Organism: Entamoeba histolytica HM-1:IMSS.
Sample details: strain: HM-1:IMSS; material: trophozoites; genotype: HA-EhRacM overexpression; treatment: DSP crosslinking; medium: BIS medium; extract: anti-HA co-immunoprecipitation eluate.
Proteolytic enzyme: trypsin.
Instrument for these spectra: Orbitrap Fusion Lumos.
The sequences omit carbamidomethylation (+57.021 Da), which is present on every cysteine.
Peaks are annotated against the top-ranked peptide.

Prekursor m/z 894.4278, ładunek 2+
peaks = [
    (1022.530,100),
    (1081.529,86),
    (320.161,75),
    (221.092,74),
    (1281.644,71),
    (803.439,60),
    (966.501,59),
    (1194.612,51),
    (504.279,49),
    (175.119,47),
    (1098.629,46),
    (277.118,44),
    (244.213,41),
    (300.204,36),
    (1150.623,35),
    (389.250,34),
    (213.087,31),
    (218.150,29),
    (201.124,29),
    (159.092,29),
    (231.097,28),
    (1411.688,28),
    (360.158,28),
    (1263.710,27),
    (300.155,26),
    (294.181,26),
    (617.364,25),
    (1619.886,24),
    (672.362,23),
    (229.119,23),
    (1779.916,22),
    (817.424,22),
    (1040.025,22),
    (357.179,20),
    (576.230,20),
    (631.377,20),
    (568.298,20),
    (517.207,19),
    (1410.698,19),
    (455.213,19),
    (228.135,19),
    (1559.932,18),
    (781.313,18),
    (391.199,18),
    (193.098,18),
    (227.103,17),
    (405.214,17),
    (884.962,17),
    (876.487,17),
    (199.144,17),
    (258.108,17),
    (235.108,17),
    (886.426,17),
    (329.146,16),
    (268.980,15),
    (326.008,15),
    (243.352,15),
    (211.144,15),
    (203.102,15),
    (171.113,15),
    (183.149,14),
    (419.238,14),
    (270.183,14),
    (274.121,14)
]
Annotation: 159.092 (imm W), 175.119 (y1), 203.102 (a2), 213.087 (b2-H2O), 231.097 (b2), 360.158 (b3-H2O), 389.250 (y3), 504.279 (y4), 576.230 (b5-H2O), 617.364 (y5), 803.439 (y6), 966.501 (y7), 1081.529 (y8), 1194.612 (y9), 1281.644 (y10), 1410.698 (y11)
Candidates: {"ETFESLDYWIDLTR": 0.99}
Error: -0.2 ppm
Backbone bonds with an ion: 11 of 13
From protein: Rab family GTPase (EHI_040310, A0A8U0WPB0)
Taxon: Entamoeba histolytica
Measured neutral mass: 1786.841 Da
Order not fixed by the main ion series: E1-T2, L12-T13